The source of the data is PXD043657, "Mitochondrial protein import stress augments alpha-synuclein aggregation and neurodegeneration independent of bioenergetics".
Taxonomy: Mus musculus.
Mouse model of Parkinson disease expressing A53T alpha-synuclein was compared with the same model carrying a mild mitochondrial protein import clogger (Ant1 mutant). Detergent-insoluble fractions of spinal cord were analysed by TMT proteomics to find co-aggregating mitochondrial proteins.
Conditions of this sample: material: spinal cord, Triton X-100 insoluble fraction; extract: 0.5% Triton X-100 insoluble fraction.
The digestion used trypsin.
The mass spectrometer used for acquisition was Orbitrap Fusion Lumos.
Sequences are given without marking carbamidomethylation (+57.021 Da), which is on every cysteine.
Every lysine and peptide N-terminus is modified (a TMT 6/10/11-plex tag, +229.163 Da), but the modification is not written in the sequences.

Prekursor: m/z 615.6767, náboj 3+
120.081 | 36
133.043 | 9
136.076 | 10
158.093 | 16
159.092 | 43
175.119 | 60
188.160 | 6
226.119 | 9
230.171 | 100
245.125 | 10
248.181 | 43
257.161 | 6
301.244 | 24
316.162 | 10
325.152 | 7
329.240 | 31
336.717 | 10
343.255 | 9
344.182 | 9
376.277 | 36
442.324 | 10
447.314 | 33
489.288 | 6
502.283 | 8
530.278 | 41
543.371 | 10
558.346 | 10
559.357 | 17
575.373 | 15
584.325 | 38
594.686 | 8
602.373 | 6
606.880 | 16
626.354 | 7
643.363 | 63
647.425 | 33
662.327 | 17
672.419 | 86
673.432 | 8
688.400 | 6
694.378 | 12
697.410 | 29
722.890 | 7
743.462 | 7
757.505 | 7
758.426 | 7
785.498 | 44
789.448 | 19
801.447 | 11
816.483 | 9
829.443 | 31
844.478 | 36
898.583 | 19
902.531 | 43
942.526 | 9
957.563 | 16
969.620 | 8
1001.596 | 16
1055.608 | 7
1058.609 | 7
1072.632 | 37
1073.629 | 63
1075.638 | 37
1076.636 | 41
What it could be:
* DGQLWLCAPQAK 99%
Molecular formula: C77[13C]8H135N19[15N]2O22S | Calculated monoisotopic mass: 1844.0020 Da | Precursor error: +3.4 ppm | Cleavages seen: 9 of 11 | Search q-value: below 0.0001 | Neutral mass: 1844.008 Da
Fragment ions:
y(1): 376.28
y(2): 447.31
y(3): 575.37
y(4): 672.42
y(4)^2: 336.72
y(5): 743.46
b(3): 530.28
b(4): 643.36
b(5): 829.44
b(6): 942.53
y(3)-NH3: 558.35
a(3): 502.28
a(5): 801.45
immonium C(cam): 133.04
immonium W: 159.09
whole tag: 230.17
Likely co-fragmented peptide: VLTEIIASR/2 at m/z 615.89, with y(1) 175.12, b(2) 442.32, b(3) 543.37, y(5) 559.36, y(6) 688.40, b(5) 785.50, y(7) 789.45, b(6) 898.58, y(8) 902.53, b(7) 969.62